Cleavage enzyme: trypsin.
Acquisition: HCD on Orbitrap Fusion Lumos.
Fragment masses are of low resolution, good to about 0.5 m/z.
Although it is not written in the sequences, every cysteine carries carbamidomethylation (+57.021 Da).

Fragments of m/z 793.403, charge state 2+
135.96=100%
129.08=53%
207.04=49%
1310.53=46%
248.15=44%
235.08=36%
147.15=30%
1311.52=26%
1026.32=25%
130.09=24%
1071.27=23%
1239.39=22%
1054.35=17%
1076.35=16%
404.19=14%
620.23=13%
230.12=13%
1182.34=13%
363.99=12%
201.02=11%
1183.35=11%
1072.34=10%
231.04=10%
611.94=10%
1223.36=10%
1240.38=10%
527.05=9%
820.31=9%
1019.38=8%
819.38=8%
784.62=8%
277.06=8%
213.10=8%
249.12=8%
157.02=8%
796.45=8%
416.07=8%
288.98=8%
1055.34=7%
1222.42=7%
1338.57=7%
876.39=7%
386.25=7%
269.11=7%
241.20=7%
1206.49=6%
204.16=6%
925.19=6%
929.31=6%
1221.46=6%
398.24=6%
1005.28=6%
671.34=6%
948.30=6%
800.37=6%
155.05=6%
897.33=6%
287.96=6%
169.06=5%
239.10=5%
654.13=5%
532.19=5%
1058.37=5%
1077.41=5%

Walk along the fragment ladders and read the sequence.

The precursor ion (m/z 793.403, charge 2+) has a neutral mass of 1584.791 Da.

Take water plus a proton (19.018) as the start and read the y series from the C-terminus:
y1 147.15: +128.13 = K/Q
y2 248.15: +101.00 = T
y? 404.19: +156.04 = a gap consistent with R, or G + V
y? 532.19: +128.00 = K/Q
Subtract the last y ion from the whole peptide (MH+): 1053.61 = unidentified residues

The b ladder begins at 1.007 (a proton) and is read from the N-terminus:
b2 235.08: +234.07 = a gap consistent with A + Y, or F + S, or H + P, or M(+15.99) + S
b3 363.99: +128.91 = E
b? 796.45: +432.46 = unidentified residues
b? 925.19: +128.74 = E
b? 1054.35: +129.16 = E
b? 1182.34: +127.99 = K/Q
b? 1239.39: +57.05 = G
b? 1338.57: +99.18 = V
MH+ less water exceeds the last b ion by 229.22, corresponding to a gap consistent with D + N, or K/Q + T

Together the steps give [234.07 Da]E[432.46 Da]EE(K/Q)GVT(K/Q), with each open stretch written as its mass.

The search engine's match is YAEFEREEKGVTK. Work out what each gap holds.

Gap 234.07 -> YA (234.100)
Gap 432.46 -> FER (432.212)
The peptide's calculated mass is 1584.778 Da.

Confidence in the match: 99%
Fragment annotation:
129.08: y1-H2O
147.15: y1
207.04: a2
230.12: y2-H2O
235.08: b2
248.15: y2
363.99: b3
386.25: y4-H2O
404.19: y4
532.19: y5
611.94: y10 2+
620.23: b10 2+
784.62: parent-H2O 2+
796.45: b6
897.33: a7
925.19: b7
929.31: y8-NH3
1026.32: a8
1054.35: b8
1055.34: b8 iso1
1058.37: y9-NH3
1182.34: b9
1183.35: b9 iso1
1221.46: b10-H2O
1239.39: b10
1240.38: b10 iso1
1310.53: a11
1338.57: b11